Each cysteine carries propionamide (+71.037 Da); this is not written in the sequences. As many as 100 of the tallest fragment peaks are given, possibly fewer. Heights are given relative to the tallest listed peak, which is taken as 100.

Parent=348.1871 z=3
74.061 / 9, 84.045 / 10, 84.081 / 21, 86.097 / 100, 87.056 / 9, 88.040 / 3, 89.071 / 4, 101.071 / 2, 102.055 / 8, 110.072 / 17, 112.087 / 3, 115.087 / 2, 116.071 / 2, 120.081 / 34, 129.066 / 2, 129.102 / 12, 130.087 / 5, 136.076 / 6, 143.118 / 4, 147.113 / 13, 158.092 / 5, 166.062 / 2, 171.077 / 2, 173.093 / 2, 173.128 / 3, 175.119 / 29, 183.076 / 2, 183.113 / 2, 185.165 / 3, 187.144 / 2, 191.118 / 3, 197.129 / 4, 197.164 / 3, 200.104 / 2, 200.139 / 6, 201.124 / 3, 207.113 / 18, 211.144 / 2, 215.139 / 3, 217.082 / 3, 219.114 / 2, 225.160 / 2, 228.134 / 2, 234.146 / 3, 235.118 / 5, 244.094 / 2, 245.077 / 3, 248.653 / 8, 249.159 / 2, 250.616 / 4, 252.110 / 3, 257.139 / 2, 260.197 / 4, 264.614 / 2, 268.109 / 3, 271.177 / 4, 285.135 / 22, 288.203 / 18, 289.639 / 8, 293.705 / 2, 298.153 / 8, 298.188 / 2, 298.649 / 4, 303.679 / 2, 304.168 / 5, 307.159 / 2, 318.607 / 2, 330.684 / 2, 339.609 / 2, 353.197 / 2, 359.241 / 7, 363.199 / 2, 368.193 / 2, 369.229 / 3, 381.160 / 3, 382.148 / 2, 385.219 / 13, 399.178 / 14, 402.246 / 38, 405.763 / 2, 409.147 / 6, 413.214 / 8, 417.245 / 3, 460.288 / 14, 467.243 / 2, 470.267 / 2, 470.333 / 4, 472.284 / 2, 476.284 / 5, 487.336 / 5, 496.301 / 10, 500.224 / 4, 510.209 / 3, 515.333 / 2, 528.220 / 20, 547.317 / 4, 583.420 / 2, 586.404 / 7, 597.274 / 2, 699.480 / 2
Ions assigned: y1+ +R at 175.12, y2+ +L at 288.20, y3+ +N at 402.25, y4+ +L at 515.33, b2+ +FH at 285.14, b3+ +N at 399.18, b4+ +E at 528.22, b4++ at 264.61, y1-NH3+ at 158.09, y2-NH3+ at 271.18, y3-NH3+ at 385.22, b3-NH3+ at 382.15, b4-H2O+ at 510.21, a2+ at 257.14, a4+ at 500.22, internal LN-CO at 200.14, internal LN at 228.13, internal NE at 244.09, internal HN at 252.11, imm E-H2O at 84.05, imm L/I at 86.10, imm N at 87.06, imm E at 102.06, imm H at 110.07, imm R-NH3 at 112.09, imm F at 120.08
Proposed peptide: FHNELNLR
Estimated probability: 0.99
Could also be: n/a
Modified residues: none; Chemical formula: C46H71N15O13; Precursor mass error: +3.7 ppm; Source protein: Importin-8 (IPO8, O15397); Residues whose order the peaks leave open: F1-H2

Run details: This one is from Homo sapiens. Conditions of this sample: material: anti-Flag immunoprecipitate from whole-cell lysate; extract: Flag affinity pull-down, SDS-PAGE gel bands. Enzymatic digestion was performed using trypsin. Note that the data were acquired on Q Exactive HF with HCD fragmentation.